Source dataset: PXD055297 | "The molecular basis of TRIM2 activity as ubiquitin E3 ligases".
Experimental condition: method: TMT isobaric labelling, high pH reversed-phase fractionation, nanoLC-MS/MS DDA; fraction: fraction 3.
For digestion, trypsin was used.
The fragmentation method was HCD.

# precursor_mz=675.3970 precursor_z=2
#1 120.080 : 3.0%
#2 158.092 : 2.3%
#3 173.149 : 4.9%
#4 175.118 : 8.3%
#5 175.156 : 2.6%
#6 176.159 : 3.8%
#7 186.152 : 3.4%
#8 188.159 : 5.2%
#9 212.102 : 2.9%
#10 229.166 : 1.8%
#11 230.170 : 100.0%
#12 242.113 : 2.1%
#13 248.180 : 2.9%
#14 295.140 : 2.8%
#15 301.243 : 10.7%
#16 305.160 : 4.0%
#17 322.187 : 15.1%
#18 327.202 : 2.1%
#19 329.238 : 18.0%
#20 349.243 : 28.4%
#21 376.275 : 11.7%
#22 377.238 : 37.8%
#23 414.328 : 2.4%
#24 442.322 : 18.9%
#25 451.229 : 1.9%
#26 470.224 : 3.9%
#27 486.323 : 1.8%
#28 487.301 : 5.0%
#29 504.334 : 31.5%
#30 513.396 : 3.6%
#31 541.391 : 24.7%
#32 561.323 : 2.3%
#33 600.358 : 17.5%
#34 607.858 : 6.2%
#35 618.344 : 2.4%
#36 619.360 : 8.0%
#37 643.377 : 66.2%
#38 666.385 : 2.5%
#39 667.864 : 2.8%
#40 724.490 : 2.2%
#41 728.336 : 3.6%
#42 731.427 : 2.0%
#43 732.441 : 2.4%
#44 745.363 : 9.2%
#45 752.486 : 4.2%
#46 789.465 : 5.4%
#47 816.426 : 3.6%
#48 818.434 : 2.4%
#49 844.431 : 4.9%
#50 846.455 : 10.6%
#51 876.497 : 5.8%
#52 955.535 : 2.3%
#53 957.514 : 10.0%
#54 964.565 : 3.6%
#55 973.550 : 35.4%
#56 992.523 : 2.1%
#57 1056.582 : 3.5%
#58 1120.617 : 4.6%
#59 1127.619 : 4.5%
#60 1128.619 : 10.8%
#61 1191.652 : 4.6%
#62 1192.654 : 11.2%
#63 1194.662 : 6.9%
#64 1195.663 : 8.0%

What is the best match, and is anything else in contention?
1. (+229.16)-FPSGLDQK(+229.16)	99%

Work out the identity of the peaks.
{"y1": 376.275, "y2": 504.334, "y3": 619.360, "y4": 732.441, "y5": 789.465, "y6": 876.497, "y7": 973.550, "b1": 377.238, "b3": 561.323, "b4": 618.344, "b5": 731.427, "b6": 846.455, "y2-H2O": 486.323, "y7-H2O": 955.535, "a1": 349.243, "prec-H2O++": 666.385, "int(PSG)": 242.113, "int(PSGLD)": 470.224, "immonium F": 120.080, "cleaved tag": 230.170}